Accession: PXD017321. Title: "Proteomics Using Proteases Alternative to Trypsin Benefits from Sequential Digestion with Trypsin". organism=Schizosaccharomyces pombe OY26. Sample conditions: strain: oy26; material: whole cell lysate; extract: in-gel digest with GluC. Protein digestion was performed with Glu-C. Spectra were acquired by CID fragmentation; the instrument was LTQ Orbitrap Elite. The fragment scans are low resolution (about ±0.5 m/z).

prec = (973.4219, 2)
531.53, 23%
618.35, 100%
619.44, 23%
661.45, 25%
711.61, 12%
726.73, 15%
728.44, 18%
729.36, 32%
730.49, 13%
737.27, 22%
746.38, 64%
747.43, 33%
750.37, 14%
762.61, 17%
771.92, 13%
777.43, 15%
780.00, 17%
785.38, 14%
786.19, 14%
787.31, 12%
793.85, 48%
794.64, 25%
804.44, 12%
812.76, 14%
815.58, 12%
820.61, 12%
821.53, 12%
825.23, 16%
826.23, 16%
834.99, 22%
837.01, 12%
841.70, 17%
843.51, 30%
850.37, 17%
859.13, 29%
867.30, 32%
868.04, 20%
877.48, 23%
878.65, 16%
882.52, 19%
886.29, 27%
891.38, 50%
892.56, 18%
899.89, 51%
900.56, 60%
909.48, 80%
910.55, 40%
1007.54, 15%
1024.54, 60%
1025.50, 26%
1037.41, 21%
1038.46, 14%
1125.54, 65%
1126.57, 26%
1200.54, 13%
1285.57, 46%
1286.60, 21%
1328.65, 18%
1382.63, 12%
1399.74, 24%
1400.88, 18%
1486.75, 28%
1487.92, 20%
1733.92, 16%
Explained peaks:
m/z 618.35: y5+
m/z 619.44: y5+ M+1
m/z 661.45: b6+
m/z 728.44: y6-H2O+
m/z 729.36: y6-NH3+
m/z 730.49: y6-NH3+ M+1
m/z 746.38: y6+
m/z 747.43: y6+ M+1
m/z 804.44: b7-NH3+
m/z 843.51: b14++
m/z 867.30: y14++
m/z 899.89: b15++
m/z 909.48: y7+
m/z 910.55: y7+ M+1
m/z 1024.54: y8+
m/z 1025.50: y8+ M+1
m/z 1037.41: b9+
m/z 1038.46: b9+ M+1
m/z 1125.54: y9+
m/z 1126.57: y9+ M+1
m/z 1200.54: b10+
m/z 1285.57: y10+
m/z 1286.60: y10+ M+1
m/z 1328.65: b11+
m/z 1382.63: y11-NH3+
m/z 1399.74: y11+
m/z 1400.88: y11+ M+1
m/z 1486.75: y12+
m/z 1487.92: y12+ M+1
Putative peptide: LVSC(+57.02)SNC(+57.02)TDYQSRNLE (99%)
Molecular formula: C77H124N24O31S2
Calculated monoisotopic mass: 1944.8306 Da
Cleavages seen: 11 of 15
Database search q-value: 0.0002
Organism: Schizosaccharomyces pombe
Precursor neutral mass: 1944.829 Da